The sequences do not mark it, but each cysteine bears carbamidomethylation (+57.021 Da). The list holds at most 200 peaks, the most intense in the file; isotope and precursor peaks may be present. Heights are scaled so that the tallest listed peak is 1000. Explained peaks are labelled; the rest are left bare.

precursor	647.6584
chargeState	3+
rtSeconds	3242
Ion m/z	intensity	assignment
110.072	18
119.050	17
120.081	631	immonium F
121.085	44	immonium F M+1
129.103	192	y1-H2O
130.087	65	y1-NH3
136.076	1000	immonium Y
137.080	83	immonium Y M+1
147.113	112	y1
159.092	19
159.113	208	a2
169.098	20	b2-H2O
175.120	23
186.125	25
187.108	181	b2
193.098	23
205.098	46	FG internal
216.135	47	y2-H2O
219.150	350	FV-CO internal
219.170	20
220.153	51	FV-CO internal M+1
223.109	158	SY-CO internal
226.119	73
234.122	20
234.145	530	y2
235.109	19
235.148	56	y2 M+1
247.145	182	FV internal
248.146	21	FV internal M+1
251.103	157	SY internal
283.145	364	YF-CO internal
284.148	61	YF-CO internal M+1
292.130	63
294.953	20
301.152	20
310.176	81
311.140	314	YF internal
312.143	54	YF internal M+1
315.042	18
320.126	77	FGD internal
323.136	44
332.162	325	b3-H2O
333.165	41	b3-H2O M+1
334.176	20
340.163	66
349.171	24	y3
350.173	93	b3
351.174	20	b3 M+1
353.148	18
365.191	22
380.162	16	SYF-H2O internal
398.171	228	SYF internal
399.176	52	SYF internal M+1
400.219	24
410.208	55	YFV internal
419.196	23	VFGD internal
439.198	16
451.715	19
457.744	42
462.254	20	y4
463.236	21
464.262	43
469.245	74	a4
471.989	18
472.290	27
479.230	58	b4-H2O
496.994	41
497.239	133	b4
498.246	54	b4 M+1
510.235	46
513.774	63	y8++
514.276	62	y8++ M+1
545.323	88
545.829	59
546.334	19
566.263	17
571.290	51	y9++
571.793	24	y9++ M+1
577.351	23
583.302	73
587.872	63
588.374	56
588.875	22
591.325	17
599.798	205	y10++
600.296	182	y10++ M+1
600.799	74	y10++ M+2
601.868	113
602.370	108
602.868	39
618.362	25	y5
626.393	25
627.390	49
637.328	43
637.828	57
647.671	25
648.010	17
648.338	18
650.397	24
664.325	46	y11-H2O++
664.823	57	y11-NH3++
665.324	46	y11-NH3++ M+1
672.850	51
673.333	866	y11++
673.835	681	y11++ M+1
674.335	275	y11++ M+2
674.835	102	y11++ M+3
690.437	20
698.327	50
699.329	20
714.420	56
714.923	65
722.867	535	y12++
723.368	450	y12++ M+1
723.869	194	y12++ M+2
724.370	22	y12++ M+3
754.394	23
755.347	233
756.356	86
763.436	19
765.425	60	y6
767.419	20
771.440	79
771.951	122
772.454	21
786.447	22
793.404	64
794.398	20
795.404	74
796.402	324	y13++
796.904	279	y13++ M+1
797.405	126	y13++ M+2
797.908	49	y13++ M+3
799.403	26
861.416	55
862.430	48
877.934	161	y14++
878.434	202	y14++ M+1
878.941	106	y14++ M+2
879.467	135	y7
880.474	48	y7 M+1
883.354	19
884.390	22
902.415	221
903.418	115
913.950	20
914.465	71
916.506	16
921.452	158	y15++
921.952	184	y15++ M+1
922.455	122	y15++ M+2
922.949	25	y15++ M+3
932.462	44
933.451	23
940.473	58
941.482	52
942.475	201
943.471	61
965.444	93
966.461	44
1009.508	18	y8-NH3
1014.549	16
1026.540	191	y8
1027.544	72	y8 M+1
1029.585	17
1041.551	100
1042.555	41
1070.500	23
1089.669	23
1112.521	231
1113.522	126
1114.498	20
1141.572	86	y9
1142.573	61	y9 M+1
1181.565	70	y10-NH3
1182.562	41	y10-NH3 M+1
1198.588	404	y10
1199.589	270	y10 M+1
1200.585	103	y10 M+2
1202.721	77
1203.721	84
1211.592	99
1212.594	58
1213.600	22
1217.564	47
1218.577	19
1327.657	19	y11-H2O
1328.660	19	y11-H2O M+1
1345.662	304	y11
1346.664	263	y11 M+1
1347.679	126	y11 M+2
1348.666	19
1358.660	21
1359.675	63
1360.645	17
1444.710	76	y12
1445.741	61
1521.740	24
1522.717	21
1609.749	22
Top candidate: VSYFVFGDFNFRLDSK (prob. 99%)
Molecular formula: C93H129N21O25; Mass error: +3.4 ppm; Intensity explained: 73%; From protein: Inositol polyphosphate-5-phosphatase A (INPP5A, Q14642); Taxon: Homo sapiens; Observed mass: 1939.953 Da

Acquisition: The sample comes from Homo sapiens. The digestion used trypsin. Ion dissociation was performed by HCD.